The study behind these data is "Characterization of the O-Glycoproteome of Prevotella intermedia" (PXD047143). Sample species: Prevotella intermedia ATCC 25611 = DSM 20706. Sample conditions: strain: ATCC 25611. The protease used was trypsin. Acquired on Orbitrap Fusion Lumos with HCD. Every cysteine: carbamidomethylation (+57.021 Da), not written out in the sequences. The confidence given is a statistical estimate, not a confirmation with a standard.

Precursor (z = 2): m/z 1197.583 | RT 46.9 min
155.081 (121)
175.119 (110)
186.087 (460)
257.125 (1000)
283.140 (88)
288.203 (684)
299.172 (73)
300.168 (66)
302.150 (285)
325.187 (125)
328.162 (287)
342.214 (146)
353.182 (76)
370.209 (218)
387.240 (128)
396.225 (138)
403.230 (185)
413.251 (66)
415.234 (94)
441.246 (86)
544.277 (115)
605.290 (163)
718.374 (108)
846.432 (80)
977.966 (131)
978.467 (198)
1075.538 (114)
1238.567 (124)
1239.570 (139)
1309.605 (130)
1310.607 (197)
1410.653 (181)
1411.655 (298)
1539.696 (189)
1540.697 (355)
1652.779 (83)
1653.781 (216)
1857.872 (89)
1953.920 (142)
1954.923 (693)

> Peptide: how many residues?
A total of 22 residues.

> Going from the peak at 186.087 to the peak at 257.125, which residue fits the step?
Observed difference: 71.038. Matching residue: alanine (A). Residue mass: 71.037.

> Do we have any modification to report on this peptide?
Yes, the following: dioxidation on M13.

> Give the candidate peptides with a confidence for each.
ANAIAPGFIETAM[Dioxidation]TQQLSDDIR (90%)

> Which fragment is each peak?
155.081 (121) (internal PG)
175.119 (110) (y1)
186.087 (460) (b2)
257.125 (1000) (b3)
283.140 (88) (unassigned)
288.203 (684) (y2)
299.172 (73) (internal NAI)
300.168 (66) (unassigned)
302.150 (285) (internal PGF)
325.187 (125) (unassigned)
328.162 (287) (unassigned)
342.214 (146) (a4)
353.182 (76) (b4-NH3)
370.209 (218) (b4)
387.240 (128) (unassigned)
396.225 (138) (unassigned)
403.230 (185) (y3)
413.251 (66) (a5)
415.234 (94) (internal PGFI)
441.246 (86) (b5)
544.277 (115) (internal PGFIE)
605.290 (163) (y5)
718.374 (108) (y6)
846.432 (80) (y7)
977.966 (131) (unassigned)
978.467 (198) (unassigned)
1075.538 (114) (y9)
1238.567 (124) (y10)
1239.570 (139) (y10 M+1)
1309.605 (130) (y11)
1310.607 (197) (y11 M+1)
1410.653 (181) (y12)
1411.655 (298) (y12 M+1)
1539.696 (189) (y13)
1540.697 (355) (unassigned)
1652.779 (83) (y14)
1653.781 (216) (unassigned)
1857.872 (89) (unassigned)
1953.920 (142) (y17)
1954.923 (693) (unassigned)

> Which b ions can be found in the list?
b2, b3, b4 and b5.

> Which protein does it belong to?
3-oxoacyl-[acyl-carrier-protein] reductase (fabG, A0A0H5BA35), residues 181 to 202.

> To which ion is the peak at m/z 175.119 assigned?
m/z 175.119 is y1: the last residue (R), charge 1+.